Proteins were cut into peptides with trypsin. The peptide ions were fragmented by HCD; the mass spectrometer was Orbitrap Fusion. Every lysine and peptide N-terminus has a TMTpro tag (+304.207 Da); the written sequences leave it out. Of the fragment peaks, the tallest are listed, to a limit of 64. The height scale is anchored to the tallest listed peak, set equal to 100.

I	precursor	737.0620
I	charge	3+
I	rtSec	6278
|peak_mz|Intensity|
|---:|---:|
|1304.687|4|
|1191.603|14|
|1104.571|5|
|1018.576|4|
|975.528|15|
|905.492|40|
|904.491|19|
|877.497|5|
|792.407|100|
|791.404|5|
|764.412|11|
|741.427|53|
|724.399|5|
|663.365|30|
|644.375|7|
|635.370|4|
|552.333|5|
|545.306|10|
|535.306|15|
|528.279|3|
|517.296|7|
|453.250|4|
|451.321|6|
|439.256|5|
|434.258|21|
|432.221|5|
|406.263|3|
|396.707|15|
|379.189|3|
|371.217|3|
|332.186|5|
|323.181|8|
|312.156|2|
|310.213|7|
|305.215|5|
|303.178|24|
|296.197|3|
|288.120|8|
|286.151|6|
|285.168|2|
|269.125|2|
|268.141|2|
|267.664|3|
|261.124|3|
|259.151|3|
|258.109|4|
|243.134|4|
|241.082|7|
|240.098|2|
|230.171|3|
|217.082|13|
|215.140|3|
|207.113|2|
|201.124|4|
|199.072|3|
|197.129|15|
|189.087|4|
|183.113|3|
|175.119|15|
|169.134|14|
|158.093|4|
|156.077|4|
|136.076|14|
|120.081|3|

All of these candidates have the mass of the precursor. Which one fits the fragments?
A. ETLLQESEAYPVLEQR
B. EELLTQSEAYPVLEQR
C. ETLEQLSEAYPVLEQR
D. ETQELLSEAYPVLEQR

D

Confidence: 0.99
Peak identities: 175.119 [y1] | 303.178 [y2] | 432.221 [y3] | 545.306 [y4] | 644.375 [y5] | 741.427 [y6] | 371.217 [y6(2+)] | 904.491 [y7] | 975.528 [y8] | 1104.571 [y9] | 1191.603 [y10] | 1304.687 [y11] | 434.258 [b1] | 535.306 [b2] | 663.365 [b3] | 792.407 [b4] | 905.492 [b5] | 1018.576 [b6] | 158.093 [y1-NH3] | 285.168 [y2-H2O] | 286.151 [y2-NH3] | 528.279 [y4-NH3] | 724.399 [y6-NH3] | 517.296 [b2-H2O] | 406.263 [a1] | 635.370 [a3] | 764.412 [a4] | 877.497 [a5] | 169.134 [internal PV-CO] | 183.113 [internal LS-H2O] | 189.087 [internal SE-CO] | 197.129 [internal PV] | 199.072 [internal SE-H2O] | 201.124 [internal LS] | 215.140 [internal EL-CO] | 217.082 [internal SE] | 240.098 [internal QE-H2O] | 243.134 [internal EL] | 258.109 [internal QE] | 261.124 [internal YP] | 288.120 [internal SEA] | 310.213 [internal PVL] | 439.256 [internal PVLE] | 136.076 [Y immonium] | 305.215 [intact tag]